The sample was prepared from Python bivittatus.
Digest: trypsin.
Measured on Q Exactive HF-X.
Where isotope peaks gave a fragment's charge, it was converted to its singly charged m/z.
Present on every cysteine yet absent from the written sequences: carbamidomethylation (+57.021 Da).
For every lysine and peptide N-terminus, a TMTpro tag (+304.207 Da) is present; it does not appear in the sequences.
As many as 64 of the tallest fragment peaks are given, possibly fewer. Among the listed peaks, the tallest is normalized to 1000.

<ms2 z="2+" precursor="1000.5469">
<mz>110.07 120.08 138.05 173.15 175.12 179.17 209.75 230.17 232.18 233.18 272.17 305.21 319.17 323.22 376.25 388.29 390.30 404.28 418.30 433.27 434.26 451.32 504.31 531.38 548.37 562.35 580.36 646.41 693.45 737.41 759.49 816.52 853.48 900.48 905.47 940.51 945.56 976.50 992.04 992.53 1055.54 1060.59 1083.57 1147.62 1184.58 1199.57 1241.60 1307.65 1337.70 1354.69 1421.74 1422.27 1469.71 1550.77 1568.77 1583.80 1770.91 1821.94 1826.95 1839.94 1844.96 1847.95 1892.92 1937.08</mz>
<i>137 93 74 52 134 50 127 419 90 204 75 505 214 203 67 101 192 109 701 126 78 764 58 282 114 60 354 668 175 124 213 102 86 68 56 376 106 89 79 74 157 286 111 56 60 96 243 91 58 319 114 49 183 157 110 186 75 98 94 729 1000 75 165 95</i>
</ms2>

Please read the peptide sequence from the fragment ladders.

At charge 2+, a precursor m/z of 1000.5469 gives a neutral mass of 1999.079 Da.

y fragments, read from the C-terminus, starting with one water and one proton (19.018):
y1 451.32: +432.30 = K(+304.21)
y2 580.36: +129.04 = E
y3 693.45: +113.09 = L/I
y4 853.48: +160.03 = C(+57.02)
y5 940.51: +87.03 = S
y6 1055.54: +115.03 = D
y7 1184.58: +129.04 = E
y8 1241.60: +57.02 = G
y9 1354.69: +113.09 = L/I
y10 1469.71: +115.02 = D
Delta (MH+ - last y): 530.38 = possibly L/I + L/I, after taking off the terminal +304.21

b series, reading in from the N-terminus, initial value a proton (1.007):
b1 418.30: +417.29 = L/I with the terminal +304.21
b2 531.38: +113.08 = L/I
b3 646.41: +115.03 = D
b4 759.49: +113.08 = L/I
b5 816.52: +57.03 = G
b6 945.56: +129.04 = E
b7 1060.59: +115.03 = D
b8 1147.62: +87.03 = S
b9 1307.65: +160.03 = C(+57.02)
Spacing between the final b ion and MH+ minus water: 674.43 = residues not identified by this step

The matching sequence is LIDLGEDSCLEK, which has a calculated mass of 1999.079 Da. The steps do not tell L from I, so the letters chosen there are not shown by the ladders.

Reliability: 99%
Fragment ions:
| m/z | ion |
|---|---|
| 305.21 | cleaved tag |
| 390.30 | a1 |
| 418.30 | b1 |
| 451.32 | y1 |
| 531.38 | b2 |
| 562.35 | y2-H2O |
| 580.36 | y2 |
| 646.41 | b3 |
| 693.45 | y3 |
| 759.49 | b4 |
| 816.52 | b5 |
| 853.48 | y4 |
| 940.51 | y5 |
| 945.56 | b6 |
| 992.04 | p-NH3++ |
| 1055.54 | y6 |
| 1060.59 | b7 |
| 1147.62 | b8 |
| 1184.58 | y7 |
| 1241.60 | y8 |
| 1307.65 | b9 |
| 1354.69 | y9 |
| 1469.71 | y10 |